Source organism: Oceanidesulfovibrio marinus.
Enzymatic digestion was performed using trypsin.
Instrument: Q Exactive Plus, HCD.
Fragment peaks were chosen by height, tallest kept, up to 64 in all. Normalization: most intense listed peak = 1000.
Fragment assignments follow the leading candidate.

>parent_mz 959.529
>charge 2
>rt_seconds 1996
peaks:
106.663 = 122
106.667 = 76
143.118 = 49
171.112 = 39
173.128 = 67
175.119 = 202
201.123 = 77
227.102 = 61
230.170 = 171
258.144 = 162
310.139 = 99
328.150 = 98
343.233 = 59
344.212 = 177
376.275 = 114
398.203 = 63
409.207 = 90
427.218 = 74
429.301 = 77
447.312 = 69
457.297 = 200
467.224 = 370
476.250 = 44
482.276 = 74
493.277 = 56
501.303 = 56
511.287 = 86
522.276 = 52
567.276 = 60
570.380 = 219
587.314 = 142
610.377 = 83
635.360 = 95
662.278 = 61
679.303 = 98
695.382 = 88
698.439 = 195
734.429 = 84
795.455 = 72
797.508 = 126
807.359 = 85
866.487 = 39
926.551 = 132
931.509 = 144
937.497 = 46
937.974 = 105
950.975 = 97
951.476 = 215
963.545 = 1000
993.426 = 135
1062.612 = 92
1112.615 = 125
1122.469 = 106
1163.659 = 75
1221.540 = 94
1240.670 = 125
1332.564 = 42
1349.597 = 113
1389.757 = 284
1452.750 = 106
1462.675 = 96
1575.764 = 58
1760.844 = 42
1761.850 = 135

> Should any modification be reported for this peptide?
Yes. Present: a TMT 6/10/11-plex tag on K17.

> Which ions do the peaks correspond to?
[(376.275, "y1"), (447.312, "y2"), (610.377, "y3"), (795.455, "y5"), (866.487, "y6"), (963.545, "y7"), (1062.612, "y8"), (1163.659, "y9"), (1389.757, "y11"), (695.382, "y11++"), (201.123, "b2"), (258.144, "b3"), (429.301, "y2-H2O"), (511.287, "b6-H2O"), (937.497, "b10-H2O"), (173.128, "a2"), (310.139, "int. TPE-H2O"), (328.150, "int. TPE"), (427.218, "int. PETV"), (230.170, "tag ion")]

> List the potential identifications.
SIGIGTPETVPAGQYAK[TMT6plex], probability 0.99

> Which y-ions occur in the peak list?
y1, y2, y3, y5, y6, y7, y8, y9 and y11.

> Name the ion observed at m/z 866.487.
The ion y6 gives the peak at m/z 866.487; it corresponds to the last 6 residues (AGQYAK), charge 1+.

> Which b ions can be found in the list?
b2 and b3.